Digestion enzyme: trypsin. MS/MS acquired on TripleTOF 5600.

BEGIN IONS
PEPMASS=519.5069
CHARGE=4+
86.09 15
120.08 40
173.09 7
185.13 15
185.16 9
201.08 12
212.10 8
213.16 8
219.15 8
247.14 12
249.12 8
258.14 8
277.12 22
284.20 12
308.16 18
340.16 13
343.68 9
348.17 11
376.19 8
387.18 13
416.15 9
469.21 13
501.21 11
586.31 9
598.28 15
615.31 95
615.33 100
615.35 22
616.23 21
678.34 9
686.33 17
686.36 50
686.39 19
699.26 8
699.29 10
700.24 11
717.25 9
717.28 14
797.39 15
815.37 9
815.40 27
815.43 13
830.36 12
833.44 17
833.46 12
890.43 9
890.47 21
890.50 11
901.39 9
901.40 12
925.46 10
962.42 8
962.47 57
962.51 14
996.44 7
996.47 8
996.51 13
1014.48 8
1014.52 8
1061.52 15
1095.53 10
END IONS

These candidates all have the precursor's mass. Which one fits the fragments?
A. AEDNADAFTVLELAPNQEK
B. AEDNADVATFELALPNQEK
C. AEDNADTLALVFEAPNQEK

Candidate C. The b and y ions that match come to 6 for A, 4 for B and 13 for C.

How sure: 99%
Ions assigned: 86.09 is L/I immonium | 173.09 is a2 | 201.08 is b2 | 258.14 is y2-H2O | 308.16 is y5^2 | 340.16 is int. PNQ | 343.68 is y6^2 | 376.19 is int. VFE | 387.18 is y3-NH3 | 416.15 is int. DNAD | 469.21 is int. PNQE | 501.21 is b5 | 598.28 is y5-NH3 | 615.31 is y5 | 616.23 is b6 | 686.36 is y6 | 699.26 is b7-H2O | 700.24 is b7-NH3 | 717.28 is b7 | 797.39 is y7-H2O | 815.40 is y7 | 830.36 is b8 | 901.39 is b9 | 962.47 is y8 | 996.47 is b10-H2O | 1014.48 is b10 | 1061.52 is y9 | 1095.53 is b11-H2O